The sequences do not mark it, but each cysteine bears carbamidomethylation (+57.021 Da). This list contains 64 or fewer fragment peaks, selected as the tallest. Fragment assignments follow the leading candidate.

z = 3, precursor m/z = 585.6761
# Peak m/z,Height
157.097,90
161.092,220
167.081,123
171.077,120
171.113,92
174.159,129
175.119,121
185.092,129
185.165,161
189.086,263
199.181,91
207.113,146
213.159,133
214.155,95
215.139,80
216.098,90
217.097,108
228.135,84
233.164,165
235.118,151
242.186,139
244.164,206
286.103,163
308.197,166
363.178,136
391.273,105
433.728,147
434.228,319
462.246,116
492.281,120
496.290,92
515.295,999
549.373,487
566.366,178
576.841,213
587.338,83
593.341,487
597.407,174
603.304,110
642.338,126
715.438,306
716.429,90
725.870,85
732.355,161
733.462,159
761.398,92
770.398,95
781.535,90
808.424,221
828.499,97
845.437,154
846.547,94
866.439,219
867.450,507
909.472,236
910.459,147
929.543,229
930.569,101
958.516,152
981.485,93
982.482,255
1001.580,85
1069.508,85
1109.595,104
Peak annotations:
m/z 213.159: y2-H2O
m/z 242.186: b2
m/z 308.197: internal LPP
m/z 363.178: internal QPH
m/z 462.246: internal PHQV
m/z 492.281: internal PPLPS
m/z 496.290: y4
m/z 549.373: b5
m/z 593.341: y5
m/z 716.429: b7-NH3
m/z 733.462: b7
m/z 808.424: y7
m/z 846.547: b8
m/z 909.472: y8
m/z 930.569: b9-NH3
m/z 1109.595: y10
Best hit: KLPPLPSLTSQPHQVL
Confidence: confident
PTMs: none | Elemental formula: C81H135N21O22 | Monoisotopic mass: 1754.0091 Da | Precursor mass error: -1.5 ppm | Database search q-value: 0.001 | Order taken from the database: K1-L2, P3-L5, S10-Q11, H13-L16

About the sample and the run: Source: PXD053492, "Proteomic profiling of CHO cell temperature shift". The sample under study is from Cricetulus griseus. Experimental condition: strain: CHO-K1 (monoclonal antibody producing); material: cells; medium: SFM-II; treatment: temperature shift to 31 °C. Cleavage enzyme: trypsin. The instrument in this experiment was Orbitrap Eclipse; ions were fragmented by HCD.